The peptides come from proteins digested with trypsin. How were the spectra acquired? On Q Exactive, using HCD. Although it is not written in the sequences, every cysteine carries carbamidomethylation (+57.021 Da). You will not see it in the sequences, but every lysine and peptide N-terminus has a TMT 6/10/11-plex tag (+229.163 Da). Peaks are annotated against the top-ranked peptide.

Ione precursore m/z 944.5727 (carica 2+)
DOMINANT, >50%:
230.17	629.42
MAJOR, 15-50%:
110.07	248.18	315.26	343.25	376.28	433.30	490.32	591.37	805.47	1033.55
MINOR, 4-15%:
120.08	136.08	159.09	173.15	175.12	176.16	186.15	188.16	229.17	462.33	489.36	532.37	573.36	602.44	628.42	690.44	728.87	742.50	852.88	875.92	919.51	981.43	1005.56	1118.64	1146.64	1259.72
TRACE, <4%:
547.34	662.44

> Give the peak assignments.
{"y(1)+": 376.28, "y(2)+": 433.30, "y(3)+": 532.37, "y(4)+": 629.42, "y(5)+": 742.50, "b(1)+": 343.25, "b(2)+": 490.32, "b(3)+": 591.37, "b(4)+": 690.44, "b(5)+": 805.47, "b(6)+": 919.51, "b(7)+": 1033.55, "b(8)+": 1146.64, "b(9)+": 1259.72, "b(3)-H2O+": 573.36, "a(1)+": 315.26, "a(2)+": 462.33, "a(4)+": 662.44, "a(7)+": 1005.56, "a(8)+": 1118.64, "imm. F": 120.08, "whole tag": 230.17}

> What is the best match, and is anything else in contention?
IFTVDNNLLPVGK (prob. 99%)